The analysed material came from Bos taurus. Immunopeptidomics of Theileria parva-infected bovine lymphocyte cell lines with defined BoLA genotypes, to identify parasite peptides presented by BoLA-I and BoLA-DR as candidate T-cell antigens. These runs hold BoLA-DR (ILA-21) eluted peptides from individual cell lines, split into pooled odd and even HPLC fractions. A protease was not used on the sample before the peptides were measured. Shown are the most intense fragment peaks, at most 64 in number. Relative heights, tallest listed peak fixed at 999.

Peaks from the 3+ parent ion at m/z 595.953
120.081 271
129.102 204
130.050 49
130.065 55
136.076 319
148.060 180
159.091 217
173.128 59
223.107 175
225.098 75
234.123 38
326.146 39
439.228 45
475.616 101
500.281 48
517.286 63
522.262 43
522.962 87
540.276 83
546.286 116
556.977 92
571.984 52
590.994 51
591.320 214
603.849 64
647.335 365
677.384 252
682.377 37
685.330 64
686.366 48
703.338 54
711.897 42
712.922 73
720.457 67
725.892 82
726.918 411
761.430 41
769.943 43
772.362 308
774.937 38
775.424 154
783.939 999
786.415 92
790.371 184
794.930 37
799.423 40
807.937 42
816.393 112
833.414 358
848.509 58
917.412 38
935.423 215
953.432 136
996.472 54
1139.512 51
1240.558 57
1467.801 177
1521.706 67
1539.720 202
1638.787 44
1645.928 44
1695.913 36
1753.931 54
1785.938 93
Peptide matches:
#1 SHTLTYSYWTKNGVE (99%)
Mods: none; Chemical formula: C81H116N20O26; Matched intensity: 43%; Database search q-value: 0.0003; Protein: Neuroplastin (NPTN, A0A3Q1LL79); Precursor neutral mass: 1784.837 Da; Stretches of unproven order: S1-H2, K11-G13
Marked peaks:
120.081 271 n/a
129.102 204 n/a
130.050 49 y1-H2O
130.065 55 n/a
136.076 319 Y immonium
148.060 180 y1
159.091 217 W immonium
173.128 59 n/a
223.107 175 n/a
225.098 75 b2
234.123 38 n/a
326.146 39 b3
439.228 45 b4
475.616 101 n/a
500.281 48 n/a
517.286 63 n/a
522.262 43 b5-H2O
522.962 87 n/a
540.276 83 b5
546.286 116 y5
556.977 92 n/a
571.984 52 n/a
590.994 51 n/a
591.320 214 n/a
603.849 64 n/a
647.335 365 y6
677.384 252 n/a
682.377 37 n/a
685.330 64 b6-H2O
686.366 48 n/a
703.338 54 b6
711.897 42 n/a
712.922 73 n/a
720.457 67 n/a
725.892 82 n/a
726.918 411 n/a
761.430 41 n/a
769.943 43 n/a
772.362 308 b7-H2O
774.937 38 n/a
775.424 154 n/a
783.939 999 n/a
786.415 92 n/a
790.371 184 b7
794.930 37 n/a
799.423 40 n/a
807.937 42 n/a
816.393 112 y7-NH3
833.414 358 y7
848.509 58 n/a
917.412 38 n/a
935.423 215 b8-H2O
953.432 136 b8
996.472 54 y8
1139.512 51 b9
1240.558 57 b10
1467.801 177 n/a
1521.706 67 b13-H2O
1539.720 202 b13
1638.787 44 b14
1645.928 44 n/a
1695.913 36 n/a
1753.931 54 n/a
1785.938 93 n/a